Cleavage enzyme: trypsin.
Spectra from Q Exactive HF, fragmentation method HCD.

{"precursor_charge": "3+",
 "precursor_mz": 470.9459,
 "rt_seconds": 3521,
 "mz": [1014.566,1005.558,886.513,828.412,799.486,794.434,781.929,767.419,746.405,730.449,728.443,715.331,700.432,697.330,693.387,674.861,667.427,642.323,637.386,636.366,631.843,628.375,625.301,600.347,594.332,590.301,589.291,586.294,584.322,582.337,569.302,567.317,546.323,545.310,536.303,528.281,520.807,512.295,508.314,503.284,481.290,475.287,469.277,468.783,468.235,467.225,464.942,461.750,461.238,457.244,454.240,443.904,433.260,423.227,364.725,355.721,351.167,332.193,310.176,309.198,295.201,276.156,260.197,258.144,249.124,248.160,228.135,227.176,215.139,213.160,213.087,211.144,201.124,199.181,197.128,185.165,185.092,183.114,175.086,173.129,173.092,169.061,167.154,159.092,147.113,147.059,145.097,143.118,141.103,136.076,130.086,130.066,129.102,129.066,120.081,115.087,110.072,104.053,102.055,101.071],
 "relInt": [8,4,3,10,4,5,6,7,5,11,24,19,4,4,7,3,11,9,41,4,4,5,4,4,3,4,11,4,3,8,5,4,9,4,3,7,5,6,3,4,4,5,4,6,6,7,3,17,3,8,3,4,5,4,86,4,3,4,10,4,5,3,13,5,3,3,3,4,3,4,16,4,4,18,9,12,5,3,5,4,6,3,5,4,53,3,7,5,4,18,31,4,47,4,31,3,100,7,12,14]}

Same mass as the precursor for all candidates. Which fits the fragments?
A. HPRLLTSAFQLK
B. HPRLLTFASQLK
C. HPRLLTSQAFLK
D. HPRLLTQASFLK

Chosen: B (HPRLLTFASQLK). Totals of matched b and y ions: 7 for A, 11 for B, 6 for C and 6 for D.

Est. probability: 99%
Interpreted peaks:
H immonium: 110.072
y1: 147.113
y1-H2O: 129.102
y11++: 637.386
y1-NH3: 130.086
F immonium: 120.081
int(PRLLTF): 728.443
Q immonium: 101.071
y2: 260.197
y5: 546.323
y6: 693.387
b8++: 468.783
b9++: 512.295
y7: 794.434
y4: 475.287
b7++: 433.260
y11-H2O++: 628.375
b10-H2O++: 567.317
b9-H2O++: 503.284
b5++: 309.198
b6-H2O: 700.432
b9-H2O: 1005.558
p-H2O+++: 464.942